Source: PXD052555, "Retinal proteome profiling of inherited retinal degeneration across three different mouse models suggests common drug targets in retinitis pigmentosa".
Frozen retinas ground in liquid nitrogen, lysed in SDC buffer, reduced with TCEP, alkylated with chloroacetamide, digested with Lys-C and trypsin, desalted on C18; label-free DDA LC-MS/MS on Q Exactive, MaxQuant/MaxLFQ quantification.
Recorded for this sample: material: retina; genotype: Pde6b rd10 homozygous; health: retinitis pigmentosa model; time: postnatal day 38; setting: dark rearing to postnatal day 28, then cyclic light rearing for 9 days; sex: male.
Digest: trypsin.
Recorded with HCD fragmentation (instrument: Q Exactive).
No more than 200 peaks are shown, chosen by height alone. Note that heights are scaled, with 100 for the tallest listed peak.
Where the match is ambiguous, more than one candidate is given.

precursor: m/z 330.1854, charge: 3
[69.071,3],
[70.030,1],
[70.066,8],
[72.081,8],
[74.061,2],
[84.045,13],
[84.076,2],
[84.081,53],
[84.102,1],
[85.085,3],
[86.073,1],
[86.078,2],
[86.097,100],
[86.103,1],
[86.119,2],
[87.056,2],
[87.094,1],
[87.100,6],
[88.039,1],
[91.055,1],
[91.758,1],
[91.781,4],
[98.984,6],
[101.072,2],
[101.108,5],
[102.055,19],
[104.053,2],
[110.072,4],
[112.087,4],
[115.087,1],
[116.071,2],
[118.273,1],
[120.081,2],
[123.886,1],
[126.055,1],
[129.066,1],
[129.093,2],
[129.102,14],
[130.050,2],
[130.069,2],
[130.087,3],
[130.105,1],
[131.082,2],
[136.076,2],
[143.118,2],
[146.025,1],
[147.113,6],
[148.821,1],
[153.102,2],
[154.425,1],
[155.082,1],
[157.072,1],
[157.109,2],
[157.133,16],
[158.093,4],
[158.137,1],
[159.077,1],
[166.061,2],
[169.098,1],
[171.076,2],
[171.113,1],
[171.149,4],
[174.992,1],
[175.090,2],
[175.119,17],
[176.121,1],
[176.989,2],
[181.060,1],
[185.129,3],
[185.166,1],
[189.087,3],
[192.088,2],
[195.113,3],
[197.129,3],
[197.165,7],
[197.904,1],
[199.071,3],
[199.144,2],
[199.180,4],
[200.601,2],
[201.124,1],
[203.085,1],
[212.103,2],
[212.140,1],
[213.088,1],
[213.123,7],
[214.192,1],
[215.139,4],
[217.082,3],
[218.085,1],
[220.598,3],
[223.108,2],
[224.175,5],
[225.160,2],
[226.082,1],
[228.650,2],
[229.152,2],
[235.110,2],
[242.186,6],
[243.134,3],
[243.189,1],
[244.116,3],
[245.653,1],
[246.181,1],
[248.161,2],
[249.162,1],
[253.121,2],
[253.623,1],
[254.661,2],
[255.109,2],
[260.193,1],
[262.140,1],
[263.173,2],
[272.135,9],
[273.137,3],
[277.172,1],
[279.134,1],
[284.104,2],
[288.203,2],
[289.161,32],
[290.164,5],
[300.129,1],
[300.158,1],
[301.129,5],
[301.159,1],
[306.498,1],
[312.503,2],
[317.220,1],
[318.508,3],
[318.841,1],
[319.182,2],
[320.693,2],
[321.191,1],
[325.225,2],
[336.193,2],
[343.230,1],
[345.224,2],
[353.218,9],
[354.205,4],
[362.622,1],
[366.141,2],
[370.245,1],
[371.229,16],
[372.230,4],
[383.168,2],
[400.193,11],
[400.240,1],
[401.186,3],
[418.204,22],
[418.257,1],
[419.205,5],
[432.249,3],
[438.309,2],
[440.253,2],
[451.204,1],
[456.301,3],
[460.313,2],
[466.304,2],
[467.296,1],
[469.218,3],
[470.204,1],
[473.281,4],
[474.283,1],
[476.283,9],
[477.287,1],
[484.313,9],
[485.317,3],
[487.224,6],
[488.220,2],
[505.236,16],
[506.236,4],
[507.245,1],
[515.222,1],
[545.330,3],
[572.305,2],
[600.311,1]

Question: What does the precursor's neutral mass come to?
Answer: 987.534 Da, the result of (m/z minus 1.00728) times 3.

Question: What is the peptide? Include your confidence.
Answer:
1. KLELSENR (confidence 99%)

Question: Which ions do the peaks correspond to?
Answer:
84.045	imm(E-18)
84.081	imm(K-17)
85.085	imm(K-17)+i
86.097	imm(L/I)
87.056	imm(N)
101.108	a1
102.055	imm(E)
112.087	imm(R-17)
157.109	y1-18
158.093	y1-17
175.119	y1
176.121	y1+i
189.087	internal-SE-28
199.071	internal-SE-18
200.601	y3-18^2
201.124	internal-LS
214.192	a2
215.139	internal-LE-28
217.082	internal-SE
218.085	internal-SE+i
224.175	b2-18
225.160	b2-17
242.186	b2
243.134	internal-LE
243.189	b2+i
244.116	y4-18^2
253.121	y4^2
253.623	y4^2+i
272.135	y2-17
273.137	y2-17+i
277.172	b5-18^2
289.161	y2
290.164	y2+i
343.230	a3
353.218	b3-18
354.205	b3-17
371.229	b3
372.230	b3+i
400.193	y3-18
418.204	y3
419.205	y3+i
466.304	b4-18
484.313	b4
485.317	b4+i
487.224	y4-18
505.236	y4
506.236	y4+i
600.311	y5-18

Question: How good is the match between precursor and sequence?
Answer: The mass error is -0.5 ppm, as the calculated m/z is 330.1856.

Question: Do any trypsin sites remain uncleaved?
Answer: The peptide has 1, after K1.

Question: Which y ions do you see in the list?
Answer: y1, y2, y3 and y4.